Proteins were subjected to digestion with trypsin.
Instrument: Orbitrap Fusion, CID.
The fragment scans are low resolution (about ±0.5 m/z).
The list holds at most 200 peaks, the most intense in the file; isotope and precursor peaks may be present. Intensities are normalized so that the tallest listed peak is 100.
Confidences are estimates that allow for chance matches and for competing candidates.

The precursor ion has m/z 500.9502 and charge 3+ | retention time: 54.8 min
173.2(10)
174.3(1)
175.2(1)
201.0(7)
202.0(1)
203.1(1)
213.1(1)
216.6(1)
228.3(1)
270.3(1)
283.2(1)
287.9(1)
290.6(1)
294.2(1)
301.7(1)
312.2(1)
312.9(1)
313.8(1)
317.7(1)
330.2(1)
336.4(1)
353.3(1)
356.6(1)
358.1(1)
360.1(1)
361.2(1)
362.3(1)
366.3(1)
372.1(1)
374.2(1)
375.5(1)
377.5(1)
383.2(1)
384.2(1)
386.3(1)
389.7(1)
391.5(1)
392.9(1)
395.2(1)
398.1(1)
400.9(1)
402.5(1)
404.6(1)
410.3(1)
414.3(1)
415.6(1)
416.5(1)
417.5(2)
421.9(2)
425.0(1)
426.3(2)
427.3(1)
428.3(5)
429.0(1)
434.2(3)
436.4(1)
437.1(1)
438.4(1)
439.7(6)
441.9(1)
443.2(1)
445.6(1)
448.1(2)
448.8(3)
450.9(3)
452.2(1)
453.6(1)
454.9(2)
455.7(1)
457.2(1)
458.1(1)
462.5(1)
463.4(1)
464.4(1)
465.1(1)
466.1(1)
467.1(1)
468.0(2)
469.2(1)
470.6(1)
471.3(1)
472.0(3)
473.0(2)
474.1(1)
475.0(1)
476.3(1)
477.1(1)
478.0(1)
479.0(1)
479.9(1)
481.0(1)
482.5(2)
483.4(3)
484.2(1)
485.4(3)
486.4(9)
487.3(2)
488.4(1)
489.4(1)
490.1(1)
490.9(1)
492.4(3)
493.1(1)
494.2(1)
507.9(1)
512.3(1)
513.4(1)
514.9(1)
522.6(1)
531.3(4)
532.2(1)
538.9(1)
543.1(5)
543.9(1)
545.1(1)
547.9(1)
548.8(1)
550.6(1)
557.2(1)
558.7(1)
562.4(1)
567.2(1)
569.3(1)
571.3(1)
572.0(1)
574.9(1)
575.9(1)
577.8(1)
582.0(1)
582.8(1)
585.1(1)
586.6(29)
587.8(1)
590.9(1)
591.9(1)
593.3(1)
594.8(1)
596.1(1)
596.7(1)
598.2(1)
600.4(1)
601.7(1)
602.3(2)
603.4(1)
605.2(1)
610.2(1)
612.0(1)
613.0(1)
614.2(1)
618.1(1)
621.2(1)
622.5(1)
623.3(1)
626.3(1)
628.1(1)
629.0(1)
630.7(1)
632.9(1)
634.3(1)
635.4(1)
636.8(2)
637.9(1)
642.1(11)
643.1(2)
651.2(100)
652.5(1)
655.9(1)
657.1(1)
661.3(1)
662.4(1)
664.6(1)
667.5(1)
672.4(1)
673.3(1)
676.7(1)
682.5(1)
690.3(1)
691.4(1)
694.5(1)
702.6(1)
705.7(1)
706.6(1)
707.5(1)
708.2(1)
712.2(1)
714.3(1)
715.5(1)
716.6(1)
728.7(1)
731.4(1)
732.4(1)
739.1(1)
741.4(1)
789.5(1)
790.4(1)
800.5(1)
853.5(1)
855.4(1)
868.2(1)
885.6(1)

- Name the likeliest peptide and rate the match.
  SLESLEHAFAKIR, probability 0.99

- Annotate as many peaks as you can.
  173.2 = a2; 201.0 = b2; 472.0 = y12(3+); 486.4 = y8(2+); 586.6 = y10(2+); 642.1 = y11-H2O(2+); 651.2 = y11(2+)

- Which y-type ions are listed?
  y8, y10, y11 and y12.

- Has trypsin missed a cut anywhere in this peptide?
  The enzyme failed to cut after K11, giving a count of 1.

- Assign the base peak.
  m/z 651.2 corresponds to y11(2+), i.e. the last 11 residues (ESLEHAFAKIR), charge 2+.

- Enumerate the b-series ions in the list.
  b2.